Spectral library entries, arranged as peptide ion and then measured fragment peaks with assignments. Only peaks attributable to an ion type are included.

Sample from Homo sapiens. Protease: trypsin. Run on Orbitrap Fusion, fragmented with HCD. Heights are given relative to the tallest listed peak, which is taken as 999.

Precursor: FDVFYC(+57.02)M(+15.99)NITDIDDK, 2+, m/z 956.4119
136.076;419 = imm Y / 147.114;268 = y1 / 235.109;163 = a2 / 262.144;364 = y2 / 263.104;931 = b2 / 334.179;164 = a3 /
362.173;999 = b3 / 377.168;547 = y3 / 490.256;405 = y4 / 605.283;370 = y5 / 620.775;205 = y10++ / 706.329;901 = y6 /
819.411;261 = y7 / 933.450;386 = y8 / 1080.507;301 = y9 / 1176.528;536 = y10-CH4SO / 1240.520;670 = y10 / 1339.594;487 = y11-CH4SO /
1403.581;597 = y11 / 1550.678;177 = y12 / 1551.691;258 = y12 13C
ID confidence: very strong

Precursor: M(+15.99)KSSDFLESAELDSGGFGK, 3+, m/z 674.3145
147.113;107 = y1 / 159.077;152 = internal-SA / 173.093;66 = internal-AE-CO / 186.124;67 = y2-H2O / 201.088;136 = internal-AE / 204.135;248 = y2 /
215.139;153 = internal-LE-CO / 225.124;66 = internal-LE-H2O / 243.135;151 = internal-LE / 263.103;114 = internal-DF / 270.109;72 = internal-ESA-H2O / 276.137;117 = b2 /
288.119;156 = internal-ESA / 351.206;182 = y3 / 376.189;52 = internal-DFL / 408.224;170 = y4 / 413.195;128 = b7++ / 465.247;298 = y5 /
477.715;108 = b8++ / 512.233;204 = b9-H2O++ / 547.214;54 = b5-H2O / 547.742;62 = b10-H2O++ / 552.279;633 = y6 / 565.225;142 = b5 /
648.301;63 = b6-CH4SO / 649.302;144 = y7-H2O / 667.306;944 = y7 / 694.287;66 = b6-H2O / 712.299;999 = b6 / 762.383;126 = y8-H2O /
780.391;909 = y8 / 807.366;55 = b15++ / 825.383;428 = b7 / 891.429;232 = y9-H2O / 909.435;770 = y9 / 954.423;210 = b8 /
980.471;370 = y10 / 1023.449;86 = b9-H2O / 1041.472;53 = b9 / 1049.486;74 = y11-H2O / 1067.498;500 = y11 / 1178.535;127 = y12-H2O /
1196.538;168 = y12 / 1241.537;75 = b11 / 1242.545;77 = b11 13C
ID confidence: very strong